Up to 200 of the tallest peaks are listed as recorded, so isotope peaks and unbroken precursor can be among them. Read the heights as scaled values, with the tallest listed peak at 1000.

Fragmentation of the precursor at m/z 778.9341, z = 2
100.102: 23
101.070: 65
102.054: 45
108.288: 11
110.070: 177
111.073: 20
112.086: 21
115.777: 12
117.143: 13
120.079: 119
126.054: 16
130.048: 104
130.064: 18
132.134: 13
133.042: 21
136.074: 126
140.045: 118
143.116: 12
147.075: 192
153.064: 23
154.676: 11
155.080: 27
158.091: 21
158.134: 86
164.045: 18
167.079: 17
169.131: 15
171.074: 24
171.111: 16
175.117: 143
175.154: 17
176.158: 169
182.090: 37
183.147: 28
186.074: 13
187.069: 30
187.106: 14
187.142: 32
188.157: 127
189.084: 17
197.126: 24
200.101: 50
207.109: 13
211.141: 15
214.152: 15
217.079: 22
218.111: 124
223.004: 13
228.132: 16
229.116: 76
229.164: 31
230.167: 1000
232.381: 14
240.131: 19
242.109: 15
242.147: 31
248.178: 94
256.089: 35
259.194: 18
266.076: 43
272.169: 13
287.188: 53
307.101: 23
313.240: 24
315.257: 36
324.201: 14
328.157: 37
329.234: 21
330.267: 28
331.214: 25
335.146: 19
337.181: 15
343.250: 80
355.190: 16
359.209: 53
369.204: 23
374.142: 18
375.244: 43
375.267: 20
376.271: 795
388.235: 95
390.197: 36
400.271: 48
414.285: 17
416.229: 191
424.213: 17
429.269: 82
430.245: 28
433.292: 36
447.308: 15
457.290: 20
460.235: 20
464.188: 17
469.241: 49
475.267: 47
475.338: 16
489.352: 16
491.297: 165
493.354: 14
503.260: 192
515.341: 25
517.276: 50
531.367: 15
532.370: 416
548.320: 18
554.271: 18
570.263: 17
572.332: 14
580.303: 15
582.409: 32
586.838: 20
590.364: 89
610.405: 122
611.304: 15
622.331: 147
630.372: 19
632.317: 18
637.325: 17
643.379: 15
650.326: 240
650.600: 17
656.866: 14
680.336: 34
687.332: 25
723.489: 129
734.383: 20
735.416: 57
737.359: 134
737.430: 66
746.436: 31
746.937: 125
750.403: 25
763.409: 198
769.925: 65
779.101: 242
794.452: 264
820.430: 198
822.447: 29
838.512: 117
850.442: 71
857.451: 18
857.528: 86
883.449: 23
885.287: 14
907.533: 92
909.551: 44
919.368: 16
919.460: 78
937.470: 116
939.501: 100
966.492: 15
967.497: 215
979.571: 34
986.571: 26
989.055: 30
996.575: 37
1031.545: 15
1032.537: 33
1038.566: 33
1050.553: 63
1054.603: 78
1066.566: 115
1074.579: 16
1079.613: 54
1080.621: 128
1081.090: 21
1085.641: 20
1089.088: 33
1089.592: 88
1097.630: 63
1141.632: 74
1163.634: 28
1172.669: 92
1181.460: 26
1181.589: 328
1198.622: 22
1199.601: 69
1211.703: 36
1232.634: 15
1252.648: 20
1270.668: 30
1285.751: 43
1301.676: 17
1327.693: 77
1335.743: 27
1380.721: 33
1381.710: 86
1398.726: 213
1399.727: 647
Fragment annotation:
376.271,y1
491.297,y2
590.364,y3
737.430,y4
794.452,y5
907.533,y6
1054.603,y7
1141.632,y8
1270.668,y9
287.188,b1
416.229,b2
503.260,b3
650.326,b4
763.409,b5
820.430,b6
967.497,b7
1066.566,b8
1181.589,b9
632.317,b4-H2O
259.194,a1
388.235,a2
475.267,a3
622.331,a4
735.416,a5
939.501,a7
1038.566,a8
769.925,precursor-H2O^2
102.054,imm(E)
120.079,imm(F)
230.167,whole tag
Interpretation: (tmt)-GESFLGFVDK(tmt)
Confidence: high
Theoretical neutral mass: 1555.8652 Da | Explained intensity: 40% | Backbone bonds with an ion: 9 of 9 | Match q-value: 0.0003 | Species: Nematostella vectensis | Order not shown by the fragments: none

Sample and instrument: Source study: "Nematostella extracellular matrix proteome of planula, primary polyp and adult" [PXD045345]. Derived from Nematostella vectensis. The sample: material: decellularized mesoglea (extracellular matrix). Protease for the digest: trypsin. The measurements were made on Q Exactive.